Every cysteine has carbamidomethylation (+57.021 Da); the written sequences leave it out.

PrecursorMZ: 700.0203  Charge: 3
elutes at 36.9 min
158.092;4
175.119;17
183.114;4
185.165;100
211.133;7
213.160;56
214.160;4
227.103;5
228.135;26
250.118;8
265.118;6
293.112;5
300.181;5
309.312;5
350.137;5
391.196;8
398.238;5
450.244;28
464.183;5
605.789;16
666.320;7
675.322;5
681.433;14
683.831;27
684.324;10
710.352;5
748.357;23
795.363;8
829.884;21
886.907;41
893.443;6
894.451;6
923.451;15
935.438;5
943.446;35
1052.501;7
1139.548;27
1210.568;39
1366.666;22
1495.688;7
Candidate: LVINYEGVASEKETDGAFR - 0.99
Monoisotopic mass: 2097.0378 Da
Precursor error: +0.6 ppm
Bond coverage: 13 of 18
Protein match: Aminopeptidase (MXAN_7158, Q1CWF2)
Order taken from the database: L1-V2, G7-V8, T14-D15, G16-F18
Interpreted peaks:
y1: 175.12
y4: 450.24
y6: 666.32
y7: 795.36
y8: 923.45
y9: 1052.50
y10: 1139.55
y11: 1210.57
y11^2+: 605.79
y13: 1366.67
y13^2+: 683.83
y14: 1495.69
y14^2+: 748.36
y15^2+: 829.88
y16^2+: 886.91
y17^2+: 943.45
b2: 213.16
y1-NH3: 158.09
y13-NH3^2+: 675.32
a2: 185.17
IN internal: 228.14
YE-CO internal: 265.12
YE internal: 293.11
YEG internal: 350.14
INY internal: 391.20

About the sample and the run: Organism: Myxococcus xanthus DK 1622. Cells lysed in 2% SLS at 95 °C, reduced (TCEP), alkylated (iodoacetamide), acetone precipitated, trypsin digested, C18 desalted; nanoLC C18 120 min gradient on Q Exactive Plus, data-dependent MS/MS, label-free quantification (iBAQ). Conditions of this sample: strain: DK1622 derivative. Proteolytic enzyme: trypsin.